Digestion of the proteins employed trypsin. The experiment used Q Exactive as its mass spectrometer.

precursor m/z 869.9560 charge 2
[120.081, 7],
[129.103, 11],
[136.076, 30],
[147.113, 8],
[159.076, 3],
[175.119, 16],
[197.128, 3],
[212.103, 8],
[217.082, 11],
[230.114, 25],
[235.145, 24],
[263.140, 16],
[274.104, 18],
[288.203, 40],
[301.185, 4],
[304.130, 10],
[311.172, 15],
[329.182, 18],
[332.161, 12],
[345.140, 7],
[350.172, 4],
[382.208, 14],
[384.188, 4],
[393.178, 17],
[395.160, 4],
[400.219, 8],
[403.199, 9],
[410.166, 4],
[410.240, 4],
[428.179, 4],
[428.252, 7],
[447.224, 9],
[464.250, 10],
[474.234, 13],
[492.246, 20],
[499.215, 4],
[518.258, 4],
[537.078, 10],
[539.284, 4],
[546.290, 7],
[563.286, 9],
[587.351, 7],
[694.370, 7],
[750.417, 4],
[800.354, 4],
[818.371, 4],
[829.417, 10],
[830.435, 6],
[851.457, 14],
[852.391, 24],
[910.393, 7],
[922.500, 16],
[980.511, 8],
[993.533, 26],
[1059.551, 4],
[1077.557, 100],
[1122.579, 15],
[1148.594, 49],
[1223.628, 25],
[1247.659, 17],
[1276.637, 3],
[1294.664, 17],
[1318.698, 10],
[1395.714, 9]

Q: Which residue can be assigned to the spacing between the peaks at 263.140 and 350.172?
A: It works out to 87.032, which fits serine (S) (residue mass 87.032).

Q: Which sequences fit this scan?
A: VYSAAVAPGTQFTGELK (0.99)

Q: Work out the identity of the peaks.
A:
imm F 120.081
y1-H2O 129.103
imm Y 136.076
y1 147.113
SA internal 159.076
TQ-H2O internal 212.103
TQ internal 230.114
a2 235.145
b2 263.140
SAAV internal 329.182
b3-H2O 332.161
b3 350.172
PGTQ internal 384.188
YSAA internal 393.178
b4-H2O 403.199
y4-H2O 428.252
a5 464.250
b5-H2O 474.234
b5 492.246
y10 2+ 539.284
y6 694.370
y9 980.511
y10-H2O 1059.551
y10 1077.557
y11 1148.594
y12 1247.659
b13-NH3 1276.637
y13 1318.698
Further peaks fit a co-eluting peptide: SEGATATEAATYAIDIR (2+, m/z 870.42): y1 175.119, b2 217.082, b3 274.104, y2 288.203, b4 345.140, y5 587.351, y6 750.417, y7 851.457, y8 922.500, y9 993.533, y10 1122.579, y11 1223.628, y12 1294.664, y13 1395.714